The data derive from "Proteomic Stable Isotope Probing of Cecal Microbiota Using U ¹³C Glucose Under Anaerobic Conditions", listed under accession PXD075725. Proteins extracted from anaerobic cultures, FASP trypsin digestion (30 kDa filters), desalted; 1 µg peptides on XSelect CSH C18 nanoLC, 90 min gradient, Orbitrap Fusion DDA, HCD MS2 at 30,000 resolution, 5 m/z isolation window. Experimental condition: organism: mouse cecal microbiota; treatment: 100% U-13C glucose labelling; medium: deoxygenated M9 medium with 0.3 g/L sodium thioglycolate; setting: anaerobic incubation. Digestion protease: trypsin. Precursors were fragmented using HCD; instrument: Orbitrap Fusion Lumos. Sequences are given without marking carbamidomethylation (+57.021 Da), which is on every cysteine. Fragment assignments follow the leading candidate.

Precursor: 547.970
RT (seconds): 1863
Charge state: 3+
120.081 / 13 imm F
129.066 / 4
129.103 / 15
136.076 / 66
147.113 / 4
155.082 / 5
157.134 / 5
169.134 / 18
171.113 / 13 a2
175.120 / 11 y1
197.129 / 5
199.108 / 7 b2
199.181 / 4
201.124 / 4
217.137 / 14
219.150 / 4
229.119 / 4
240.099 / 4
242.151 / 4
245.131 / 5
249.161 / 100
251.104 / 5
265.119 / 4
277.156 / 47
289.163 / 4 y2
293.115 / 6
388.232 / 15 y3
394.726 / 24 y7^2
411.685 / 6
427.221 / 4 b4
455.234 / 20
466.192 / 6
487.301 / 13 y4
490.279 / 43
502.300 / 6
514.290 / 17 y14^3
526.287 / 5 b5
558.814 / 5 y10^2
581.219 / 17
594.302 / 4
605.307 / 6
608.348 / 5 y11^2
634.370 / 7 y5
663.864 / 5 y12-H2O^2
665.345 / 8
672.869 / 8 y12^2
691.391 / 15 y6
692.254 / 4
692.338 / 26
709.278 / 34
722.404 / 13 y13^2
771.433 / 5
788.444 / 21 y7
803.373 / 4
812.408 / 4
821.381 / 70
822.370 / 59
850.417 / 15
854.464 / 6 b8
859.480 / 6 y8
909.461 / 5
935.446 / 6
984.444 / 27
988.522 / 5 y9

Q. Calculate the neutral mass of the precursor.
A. 1640.888 Da; that is (m/z − 1.00728) times 3.

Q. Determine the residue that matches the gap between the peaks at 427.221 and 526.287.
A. Gap: 99.066 | Match: valine (V) | Residue mass: 99.068

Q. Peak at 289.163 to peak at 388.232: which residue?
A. The spacing comes out at 99.069. That corresponds to valine (V), residue mass 99.068.

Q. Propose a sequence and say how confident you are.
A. TPVEVKEAPGFVVNR (confidence 99%)